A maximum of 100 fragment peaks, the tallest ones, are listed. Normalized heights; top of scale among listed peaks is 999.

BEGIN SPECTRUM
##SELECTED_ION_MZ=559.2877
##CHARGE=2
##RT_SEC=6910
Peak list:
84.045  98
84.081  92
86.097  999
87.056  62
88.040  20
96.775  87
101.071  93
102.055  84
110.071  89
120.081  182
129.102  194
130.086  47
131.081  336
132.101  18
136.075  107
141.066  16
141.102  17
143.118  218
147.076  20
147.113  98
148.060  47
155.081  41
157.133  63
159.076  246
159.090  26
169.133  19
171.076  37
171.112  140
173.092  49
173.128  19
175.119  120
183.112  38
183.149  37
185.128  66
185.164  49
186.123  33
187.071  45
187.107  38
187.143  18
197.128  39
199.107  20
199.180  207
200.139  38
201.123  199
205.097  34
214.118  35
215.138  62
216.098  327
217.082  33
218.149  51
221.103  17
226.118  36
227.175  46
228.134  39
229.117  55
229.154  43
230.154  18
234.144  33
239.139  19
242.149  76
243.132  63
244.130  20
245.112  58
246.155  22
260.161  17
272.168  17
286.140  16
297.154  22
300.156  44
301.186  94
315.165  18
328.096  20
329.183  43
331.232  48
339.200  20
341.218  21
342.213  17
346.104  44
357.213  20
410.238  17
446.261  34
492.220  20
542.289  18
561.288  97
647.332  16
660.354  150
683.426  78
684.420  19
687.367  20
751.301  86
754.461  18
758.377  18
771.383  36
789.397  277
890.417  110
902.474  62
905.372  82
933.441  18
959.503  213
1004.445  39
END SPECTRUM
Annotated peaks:
147.113 y1
218.149 y2
331.232 y3
446.261 y4
561.288 y5
660.354 y6
789.397 y7
902.474 y8
959.503 y9
159.076 b2
216.098 b3
329.183 b4
129.102 y1-H2O
130.086 y1-NH3
200.139 y2-H2O
201.123 y2-NH3
771.383 y7-H2O
141.066 b2-H2O
131.081 a2
301.186 a4
143.118 int GL-CO
157.133 int LA-CO
171.112 int GL
185.128 int LA
215.138 int LE-CO
229.117 int EV
242.149 int AGL
243.132 int LE
300.156 int GLE
84.045 immonium E-H2O
84.081 immonium K-NH3
86.097 immonium L/I
88.040 immonium D
102.055 immonium E
Interpretation: SAGLEVDDLAK - confident, 99%
Intensity explained: 63%
Precursor neutral mass: 1116.561 Da
Residues the ladder does not order: S1-A2

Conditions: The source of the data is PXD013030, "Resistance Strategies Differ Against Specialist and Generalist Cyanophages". The sample: organism: Synechococcus; treatment: cyanophage infection. The peptides come from proteins digested with trypsin. The peptide ions were fragmented by HCD; the mass spectrometer was Q Exactive.